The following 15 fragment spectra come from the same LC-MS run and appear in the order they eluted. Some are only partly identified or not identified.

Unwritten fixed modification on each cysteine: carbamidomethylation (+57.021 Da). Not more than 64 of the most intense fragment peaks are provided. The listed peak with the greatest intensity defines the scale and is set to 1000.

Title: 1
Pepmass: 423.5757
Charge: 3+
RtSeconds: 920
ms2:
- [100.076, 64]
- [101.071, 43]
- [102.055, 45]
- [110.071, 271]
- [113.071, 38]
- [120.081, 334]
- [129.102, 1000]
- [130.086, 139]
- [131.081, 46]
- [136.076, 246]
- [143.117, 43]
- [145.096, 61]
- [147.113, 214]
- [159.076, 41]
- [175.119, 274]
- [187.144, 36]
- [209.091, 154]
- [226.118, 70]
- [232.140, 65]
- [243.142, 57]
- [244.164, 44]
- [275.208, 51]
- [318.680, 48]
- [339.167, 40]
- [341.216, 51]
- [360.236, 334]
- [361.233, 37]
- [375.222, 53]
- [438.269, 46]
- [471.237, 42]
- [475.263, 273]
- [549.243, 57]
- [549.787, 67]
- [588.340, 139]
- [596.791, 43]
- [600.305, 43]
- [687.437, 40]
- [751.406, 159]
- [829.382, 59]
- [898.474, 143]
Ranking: unidentified

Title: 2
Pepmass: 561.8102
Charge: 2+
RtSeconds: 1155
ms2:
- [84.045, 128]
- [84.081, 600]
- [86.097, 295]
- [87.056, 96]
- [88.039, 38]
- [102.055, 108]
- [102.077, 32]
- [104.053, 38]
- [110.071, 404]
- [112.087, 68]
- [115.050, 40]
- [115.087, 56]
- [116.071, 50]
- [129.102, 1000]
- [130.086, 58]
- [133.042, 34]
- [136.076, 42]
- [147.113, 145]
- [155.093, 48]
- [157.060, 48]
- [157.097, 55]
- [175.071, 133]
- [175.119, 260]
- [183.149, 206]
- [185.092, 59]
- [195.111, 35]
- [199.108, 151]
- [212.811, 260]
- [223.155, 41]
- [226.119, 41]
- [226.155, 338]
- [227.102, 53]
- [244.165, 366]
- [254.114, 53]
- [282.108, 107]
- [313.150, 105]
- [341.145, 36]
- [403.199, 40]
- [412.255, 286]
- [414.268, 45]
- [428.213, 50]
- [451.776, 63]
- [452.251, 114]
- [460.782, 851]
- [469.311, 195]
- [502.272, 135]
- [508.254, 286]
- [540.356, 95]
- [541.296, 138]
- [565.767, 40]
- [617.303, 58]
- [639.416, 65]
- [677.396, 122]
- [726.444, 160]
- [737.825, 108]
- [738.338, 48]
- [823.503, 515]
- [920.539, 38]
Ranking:
1) DSPPSVAPKPK	0.99
Theoretical neutral mass: 1121.6081 Da
Labelled peaks:
mz,ion
84.081,immonium K-NH3
88.039,a1
129.102,y1-H2O
130.086,y1-NH3
147.113,y1
175.071,a2
226.155,y2-H2O
244.165,y2
282.108,b3-H2O
412.255,y8(2+)
451.776,y9-H2O(2+)
452.251,internal PPSVA
460.782,y9(2+)
469.311,y4
639.416,y6
726.444,y7
823.503,y8

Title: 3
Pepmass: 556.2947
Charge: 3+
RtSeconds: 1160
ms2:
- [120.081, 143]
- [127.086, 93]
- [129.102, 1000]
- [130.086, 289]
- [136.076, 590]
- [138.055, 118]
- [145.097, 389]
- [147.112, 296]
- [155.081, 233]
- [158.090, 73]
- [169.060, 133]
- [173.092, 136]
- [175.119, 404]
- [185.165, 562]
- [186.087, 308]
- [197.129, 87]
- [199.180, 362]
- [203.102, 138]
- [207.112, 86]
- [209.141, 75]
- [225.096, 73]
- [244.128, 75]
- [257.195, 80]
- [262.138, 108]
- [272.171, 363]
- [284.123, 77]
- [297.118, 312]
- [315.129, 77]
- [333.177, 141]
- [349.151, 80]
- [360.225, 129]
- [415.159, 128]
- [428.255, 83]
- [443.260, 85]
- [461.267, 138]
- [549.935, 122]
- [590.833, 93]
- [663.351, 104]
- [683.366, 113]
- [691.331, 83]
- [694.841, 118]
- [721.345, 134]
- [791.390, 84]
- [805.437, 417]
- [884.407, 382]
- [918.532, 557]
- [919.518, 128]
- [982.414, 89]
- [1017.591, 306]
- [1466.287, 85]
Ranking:
1) ATEGQYVITDKKGEK	0.99
Theoretical neutral mass: 1665.8574 Da
Labelled peaks:
mz,ion
129.102,y1-H2O
130.086,y1-NH3
136.076,immonium Y
145.097,a2
147.112,y1
155.081,b2-H2O
173.092,b2
284.123,b3-H2O
297.118,internal EGQ-H2O
315.129,internal EGQ
333.177,y3
349.151,internal GQY
443.260,y4-H2O
461.267,y4
590.833,y10(2+)
683.366,y12(2+)
805.437,y7
918.532,y8
1017.591,y9

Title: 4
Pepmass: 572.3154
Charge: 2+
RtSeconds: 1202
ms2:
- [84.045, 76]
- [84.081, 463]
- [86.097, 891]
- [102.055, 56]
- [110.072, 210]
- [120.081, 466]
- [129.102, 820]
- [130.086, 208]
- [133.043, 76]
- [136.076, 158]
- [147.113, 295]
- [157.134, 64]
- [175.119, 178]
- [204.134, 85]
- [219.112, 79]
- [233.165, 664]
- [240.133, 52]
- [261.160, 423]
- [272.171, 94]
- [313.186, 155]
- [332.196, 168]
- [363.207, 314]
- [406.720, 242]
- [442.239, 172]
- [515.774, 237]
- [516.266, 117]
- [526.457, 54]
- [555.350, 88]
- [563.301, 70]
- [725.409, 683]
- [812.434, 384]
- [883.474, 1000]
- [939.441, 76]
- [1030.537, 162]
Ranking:
1) IFASPNKNPR	0.85
Theoretical neutral mass: 1142.6196 Da
Labelled peaks:
mz,ion
84.081,immonium K-NH3
86.097,immonium L/I
120.081,immonium F
175.119,y1
219.112,internal FA
233.165,a2
261.160,b2
272.171,y2
332.196,b3
363.207,y6(2+)
406.720,y7(2+)
442.239,y8(2+)
515.774,y9(2+)
725.409,y6
812.434,y7
883.474,y8
1030.537,y9

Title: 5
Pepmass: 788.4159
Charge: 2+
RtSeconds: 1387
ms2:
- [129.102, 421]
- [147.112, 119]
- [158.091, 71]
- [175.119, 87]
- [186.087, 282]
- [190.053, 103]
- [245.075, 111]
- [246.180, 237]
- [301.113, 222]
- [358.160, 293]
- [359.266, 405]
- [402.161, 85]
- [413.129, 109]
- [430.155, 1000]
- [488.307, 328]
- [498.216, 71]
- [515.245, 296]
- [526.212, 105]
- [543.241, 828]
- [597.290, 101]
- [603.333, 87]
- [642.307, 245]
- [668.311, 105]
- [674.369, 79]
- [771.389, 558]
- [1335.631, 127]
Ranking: not identified

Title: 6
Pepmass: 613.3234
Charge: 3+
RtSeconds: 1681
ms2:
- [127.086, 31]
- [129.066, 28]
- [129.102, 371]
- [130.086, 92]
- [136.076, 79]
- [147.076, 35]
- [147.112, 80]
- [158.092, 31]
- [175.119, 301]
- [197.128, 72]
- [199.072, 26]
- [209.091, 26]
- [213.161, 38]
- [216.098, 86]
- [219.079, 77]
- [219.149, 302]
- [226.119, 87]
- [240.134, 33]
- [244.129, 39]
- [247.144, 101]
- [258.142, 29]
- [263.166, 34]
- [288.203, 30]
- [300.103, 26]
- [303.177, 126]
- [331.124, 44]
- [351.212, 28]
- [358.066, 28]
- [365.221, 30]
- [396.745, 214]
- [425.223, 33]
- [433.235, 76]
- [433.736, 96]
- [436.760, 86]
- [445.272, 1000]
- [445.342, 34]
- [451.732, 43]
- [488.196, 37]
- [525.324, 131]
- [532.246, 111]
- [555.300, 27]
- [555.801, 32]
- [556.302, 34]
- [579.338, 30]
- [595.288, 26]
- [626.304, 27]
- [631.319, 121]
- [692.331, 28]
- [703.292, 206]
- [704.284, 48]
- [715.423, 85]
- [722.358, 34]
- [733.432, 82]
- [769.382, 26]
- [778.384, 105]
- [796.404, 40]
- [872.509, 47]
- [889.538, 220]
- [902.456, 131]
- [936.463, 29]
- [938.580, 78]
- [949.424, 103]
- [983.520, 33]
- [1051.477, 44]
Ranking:
1) FVSQDKEDPPVAPPRR	0.90
Theoretical neutral mass: 1836.9482 Da
Labelled peaks:
mz,ion
158.092,y1-NH3
175.119,y1
197.128,internal PV
216.098,internal SQ
219.149,a2
244.129,internal DK
247.144,b2
263.166,y4(2+)
331.124,internal SQD
351.212,internal PPR
396.745,y7(2+)
436.760,y8-NH3(2+)
445.272,y8(2+)
488.196,internal DKED
525.324,y4
579.338,y5-NH3
796.404,y14(2+)
872.509,y8-NH3
889.538,y8
949.424,b8

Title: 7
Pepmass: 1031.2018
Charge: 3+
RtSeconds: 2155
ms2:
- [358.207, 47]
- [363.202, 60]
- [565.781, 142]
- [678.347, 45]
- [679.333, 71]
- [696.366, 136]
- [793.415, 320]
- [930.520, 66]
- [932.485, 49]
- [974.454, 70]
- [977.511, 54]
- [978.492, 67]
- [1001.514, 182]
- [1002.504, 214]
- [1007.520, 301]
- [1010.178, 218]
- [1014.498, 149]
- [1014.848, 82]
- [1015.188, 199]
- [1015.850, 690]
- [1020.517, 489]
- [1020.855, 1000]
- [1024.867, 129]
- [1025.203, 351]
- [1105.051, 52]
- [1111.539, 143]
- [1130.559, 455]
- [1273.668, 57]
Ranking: no peptide assigned

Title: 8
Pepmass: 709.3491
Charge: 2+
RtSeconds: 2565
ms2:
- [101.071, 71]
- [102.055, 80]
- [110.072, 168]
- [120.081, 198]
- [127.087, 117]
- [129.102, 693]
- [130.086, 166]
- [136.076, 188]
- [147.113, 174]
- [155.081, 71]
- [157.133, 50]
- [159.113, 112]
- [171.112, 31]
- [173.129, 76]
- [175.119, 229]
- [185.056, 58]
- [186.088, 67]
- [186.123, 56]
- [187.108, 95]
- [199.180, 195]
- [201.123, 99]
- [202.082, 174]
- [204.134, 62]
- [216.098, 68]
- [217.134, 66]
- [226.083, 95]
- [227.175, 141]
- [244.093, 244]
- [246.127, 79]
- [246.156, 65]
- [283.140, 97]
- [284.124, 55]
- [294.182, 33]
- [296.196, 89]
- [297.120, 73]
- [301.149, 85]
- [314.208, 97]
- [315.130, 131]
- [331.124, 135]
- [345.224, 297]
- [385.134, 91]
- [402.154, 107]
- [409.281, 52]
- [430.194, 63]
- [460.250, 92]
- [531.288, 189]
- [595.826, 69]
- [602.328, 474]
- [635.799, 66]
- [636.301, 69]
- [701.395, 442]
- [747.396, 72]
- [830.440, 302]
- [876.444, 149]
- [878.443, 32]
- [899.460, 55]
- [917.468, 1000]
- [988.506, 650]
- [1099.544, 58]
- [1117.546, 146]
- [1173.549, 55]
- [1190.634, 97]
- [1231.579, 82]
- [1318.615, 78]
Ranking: no confident match

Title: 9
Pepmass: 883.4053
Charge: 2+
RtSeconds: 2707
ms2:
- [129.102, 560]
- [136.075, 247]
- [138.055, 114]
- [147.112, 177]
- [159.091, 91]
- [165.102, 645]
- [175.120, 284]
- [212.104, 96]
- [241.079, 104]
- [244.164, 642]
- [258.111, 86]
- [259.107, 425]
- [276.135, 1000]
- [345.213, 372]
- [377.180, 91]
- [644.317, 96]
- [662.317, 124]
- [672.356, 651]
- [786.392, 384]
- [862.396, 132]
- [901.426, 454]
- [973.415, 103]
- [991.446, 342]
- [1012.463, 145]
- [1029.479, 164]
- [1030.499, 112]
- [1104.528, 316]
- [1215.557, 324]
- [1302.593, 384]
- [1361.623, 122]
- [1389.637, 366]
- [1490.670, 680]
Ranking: no confident match

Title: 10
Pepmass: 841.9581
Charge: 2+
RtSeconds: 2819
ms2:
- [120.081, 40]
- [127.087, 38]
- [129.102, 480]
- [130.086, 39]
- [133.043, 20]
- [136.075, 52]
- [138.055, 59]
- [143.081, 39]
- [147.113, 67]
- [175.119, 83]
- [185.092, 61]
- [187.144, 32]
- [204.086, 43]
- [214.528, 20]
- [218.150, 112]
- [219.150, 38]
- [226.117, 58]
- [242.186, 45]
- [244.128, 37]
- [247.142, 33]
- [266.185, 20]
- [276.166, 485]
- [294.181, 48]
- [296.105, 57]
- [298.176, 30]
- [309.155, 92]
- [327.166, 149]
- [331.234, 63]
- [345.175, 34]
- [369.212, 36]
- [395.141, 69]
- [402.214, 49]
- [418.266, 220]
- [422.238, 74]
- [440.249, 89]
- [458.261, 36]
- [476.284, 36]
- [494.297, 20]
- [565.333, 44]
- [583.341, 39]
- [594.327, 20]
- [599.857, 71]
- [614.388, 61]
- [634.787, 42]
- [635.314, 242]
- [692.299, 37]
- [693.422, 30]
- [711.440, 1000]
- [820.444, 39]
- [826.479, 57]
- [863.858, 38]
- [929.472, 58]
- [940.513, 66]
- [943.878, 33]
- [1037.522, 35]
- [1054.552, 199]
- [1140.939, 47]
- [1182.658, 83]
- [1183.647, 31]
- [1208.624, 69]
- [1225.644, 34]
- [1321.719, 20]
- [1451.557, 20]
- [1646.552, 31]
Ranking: no reliable match

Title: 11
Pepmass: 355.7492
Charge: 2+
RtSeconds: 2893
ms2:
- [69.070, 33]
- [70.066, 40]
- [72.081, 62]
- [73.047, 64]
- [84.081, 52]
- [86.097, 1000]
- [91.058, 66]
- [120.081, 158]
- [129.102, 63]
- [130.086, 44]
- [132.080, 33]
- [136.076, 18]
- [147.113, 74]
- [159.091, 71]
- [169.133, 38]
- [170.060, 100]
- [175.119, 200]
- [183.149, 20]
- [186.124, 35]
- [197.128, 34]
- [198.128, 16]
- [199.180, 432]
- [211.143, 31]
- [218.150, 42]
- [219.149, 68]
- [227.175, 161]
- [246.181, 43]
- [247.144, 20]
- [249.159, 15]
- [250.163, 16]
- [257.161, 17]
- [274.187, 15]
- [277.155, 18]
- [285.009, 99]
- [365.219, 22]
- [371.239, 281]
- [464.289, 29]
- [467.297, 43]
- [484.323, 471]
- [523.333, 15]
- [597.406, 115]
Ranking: unassigned

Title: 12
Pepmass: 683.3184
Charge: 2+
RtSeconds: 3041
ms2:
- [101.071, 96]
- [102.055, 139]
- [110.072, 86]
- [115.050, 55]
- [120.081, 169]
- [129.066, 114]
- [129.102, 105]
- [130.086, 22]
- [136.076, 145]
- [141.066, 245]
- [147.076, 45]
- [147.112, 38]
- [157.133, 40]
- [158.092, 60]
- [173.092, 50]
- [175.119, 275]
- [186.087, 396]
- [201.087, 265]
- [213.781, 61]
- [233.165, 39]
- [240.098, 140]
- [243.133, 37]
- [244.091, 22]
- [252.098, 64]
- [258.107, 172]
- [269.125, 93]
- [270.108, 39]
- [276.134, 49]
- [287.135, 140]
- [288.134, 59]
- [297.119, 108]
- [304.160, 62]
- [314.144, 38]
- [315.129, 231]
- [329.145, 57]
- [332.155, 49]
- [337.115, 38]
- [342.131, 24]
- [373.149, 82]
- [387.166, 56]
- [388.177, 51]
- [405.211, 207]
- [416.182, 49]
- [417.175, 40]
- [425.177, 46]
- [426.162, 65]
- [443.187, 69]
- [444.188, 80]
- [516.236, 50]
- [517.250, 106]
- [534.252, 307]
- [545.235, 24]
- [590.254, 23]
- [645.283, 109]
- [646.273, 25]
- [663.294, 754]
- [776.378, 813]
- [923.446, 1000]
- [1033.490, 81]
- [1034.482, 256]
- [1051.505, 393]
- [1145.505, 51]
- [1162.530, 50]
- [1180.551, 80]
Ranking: unassigned

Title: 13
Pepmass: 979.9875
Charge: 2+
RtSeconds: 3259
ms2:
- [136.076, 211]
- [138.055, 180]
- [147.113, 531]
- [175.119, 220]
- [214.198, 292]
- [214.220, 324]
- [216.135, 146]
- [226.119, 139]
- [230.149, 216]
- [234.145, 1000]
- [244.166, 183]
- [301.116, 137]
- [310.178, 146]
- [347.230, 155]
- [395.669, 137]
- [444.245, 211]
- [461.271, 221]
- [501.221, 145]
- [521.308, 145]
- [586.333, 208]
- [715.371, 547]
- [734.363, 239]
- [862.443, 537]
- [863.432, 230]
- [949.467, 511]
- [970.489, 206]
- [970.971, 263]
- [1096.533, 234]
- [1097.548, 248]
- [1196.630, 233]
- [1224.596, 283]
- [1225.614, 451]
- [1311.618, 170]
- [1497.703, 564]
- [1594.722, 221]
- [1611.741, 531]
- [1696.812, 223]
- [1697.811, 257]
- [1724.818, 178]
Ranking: no confident match

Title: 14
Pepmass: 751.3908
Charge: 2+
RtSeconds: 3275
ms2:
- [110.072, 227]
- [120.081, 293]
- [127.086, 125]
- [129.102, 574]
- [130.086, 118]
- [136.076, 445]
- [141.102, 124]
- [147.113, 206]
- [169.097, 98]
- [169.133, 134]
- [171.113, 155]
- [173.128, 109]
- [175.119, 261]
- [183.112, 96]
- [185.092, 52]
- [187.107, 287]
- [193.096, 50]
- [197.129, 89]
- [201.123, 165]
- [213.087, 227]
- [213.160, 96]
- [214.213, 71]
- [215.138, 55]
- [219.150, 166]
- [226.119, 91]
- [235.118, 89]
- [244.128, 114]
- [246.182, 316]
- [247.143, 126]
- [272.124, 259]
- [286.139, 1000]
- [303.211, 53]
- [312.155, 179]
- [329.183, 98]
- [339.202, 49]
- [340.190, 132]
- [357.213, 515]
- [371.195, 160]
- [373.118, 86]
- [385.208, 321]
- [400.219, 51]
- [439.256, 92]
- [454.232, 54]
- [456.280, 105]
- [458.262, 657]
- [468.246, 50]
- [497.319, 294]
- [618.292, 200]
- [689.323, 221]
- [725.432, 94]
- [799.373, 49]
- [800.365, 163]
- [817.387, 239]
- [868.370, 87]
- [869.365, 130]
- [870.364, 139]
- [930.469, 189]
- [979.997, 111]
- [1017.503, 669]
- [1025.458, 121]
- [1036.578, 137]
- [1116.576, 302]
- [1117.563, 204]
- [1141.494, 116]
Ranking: no peptide assigned

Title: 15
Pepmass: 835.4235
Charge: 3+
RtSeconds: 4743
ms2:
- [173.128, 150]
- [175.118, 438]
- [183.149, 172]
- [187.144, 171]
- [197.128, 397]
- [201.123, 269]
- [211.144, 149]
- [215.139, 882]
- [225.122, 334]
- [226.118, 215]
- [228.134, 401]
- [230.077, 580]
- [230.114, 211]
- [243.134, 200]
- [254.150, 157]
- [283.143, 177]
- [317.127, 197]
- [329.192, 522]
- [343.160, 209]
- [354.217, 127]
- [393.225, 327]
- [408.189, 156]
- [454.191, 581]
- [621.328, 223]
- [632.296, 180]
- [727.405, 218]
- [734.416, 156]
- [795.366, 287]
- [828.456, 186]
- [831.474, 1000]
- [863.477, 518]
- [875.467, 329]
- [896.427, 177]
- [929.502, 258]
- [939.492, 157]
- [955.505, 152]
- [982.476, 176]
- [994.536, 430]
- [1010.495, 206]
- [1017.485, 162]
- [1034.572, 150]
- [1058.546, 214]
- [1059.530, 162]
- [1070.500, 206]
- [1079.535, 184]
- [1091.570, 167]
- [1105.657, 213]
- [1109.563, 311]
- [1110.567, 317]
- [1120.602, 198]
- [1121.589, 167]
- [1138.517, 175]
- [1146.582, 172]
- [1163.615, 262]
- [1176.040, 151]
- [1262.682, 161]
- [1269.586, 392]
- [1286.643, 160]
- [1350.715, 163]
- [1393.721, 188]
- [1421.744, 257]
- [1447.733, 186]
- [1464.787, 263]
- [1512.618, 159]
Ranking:
1) ILFQVHDEPLLEFQYDDNLR	0.40
Labelled peaks:
mz,ion
175.118,y1
632.296,y5
795.366,y6
1070.500,y8
1079.535,b9

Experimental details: The sample was sourced from Dreissena polymorpha. Digestion: trypsin. Source instrument: Q Exactive.